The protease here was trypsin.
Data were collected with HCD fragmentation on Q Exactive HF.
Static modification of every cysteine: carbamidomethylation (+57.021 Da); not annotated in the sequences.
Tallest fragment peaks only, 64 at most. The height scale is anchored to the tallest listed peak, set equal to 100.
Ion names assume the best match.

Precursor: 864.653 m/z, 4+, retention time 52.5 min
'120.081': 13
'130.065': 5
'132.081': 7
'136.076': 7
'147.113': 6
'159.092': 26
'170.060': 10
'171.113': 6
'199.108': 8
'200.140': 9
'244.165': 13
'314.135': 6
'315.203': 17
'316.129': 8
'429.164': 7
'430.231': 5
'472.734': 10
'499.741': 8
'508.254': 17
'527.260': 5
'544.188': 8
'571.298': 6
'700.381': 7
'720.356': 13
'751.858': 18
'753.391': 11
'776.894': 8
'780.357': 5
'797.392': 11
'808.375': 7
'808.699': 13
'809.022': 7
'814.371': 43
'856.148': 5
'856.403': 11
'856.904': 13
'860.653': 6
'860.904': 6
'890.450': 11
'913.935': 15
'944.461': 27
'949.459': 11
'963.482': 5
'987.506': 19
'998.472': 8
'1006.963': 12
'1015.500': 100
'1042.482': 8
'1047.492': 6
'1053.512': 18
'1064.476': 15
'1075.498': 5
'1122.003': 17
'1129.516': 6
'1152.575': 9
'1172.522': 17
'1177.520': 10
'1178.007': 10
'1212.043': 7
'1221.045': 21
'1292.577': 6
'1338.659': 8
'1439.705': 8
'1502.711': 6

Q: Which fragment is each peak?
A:
147.113  y1
244.165  y2
315.203  y3
430.231  y4
753.391  y7
890.450  y8
1053.512  y9
527.260  y9^2
1152.575  y10
1338.659  y11
1439.705  y12
720.356  y12^2
776.894  y13^2
856.904  y14^2
913.935  y15^2
949.459  y16^2
1006.963  y17^2
1064.476  y18^2
1122.003  y19^2
1172.522  y20^2
1221.045  y21^2
814.371  y21^3
1047.492  y27^3
316.129  b2
571.298  b4
797.392  b6
944.461  b7
472.734  b7^2
1015.500  b8
508.254  b8^2
1212.043  y21-H2O^2
998.472  b8-NH3
499.741  b8-NH3^2
987.506  a8
171.113  internal PT-CO
199.108  internal PT
314.135  internal PTD
429.164  internal PTDD
544.188  internal PTDDD
120.081  immonium F
136.076  immonium Y
159.092  immonium W

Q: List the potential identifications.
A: WEVRPEFAPTDDDANCLTWVYHSHVDAPK
Estimated probability: 99%

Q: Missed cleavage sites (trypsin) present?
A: None present.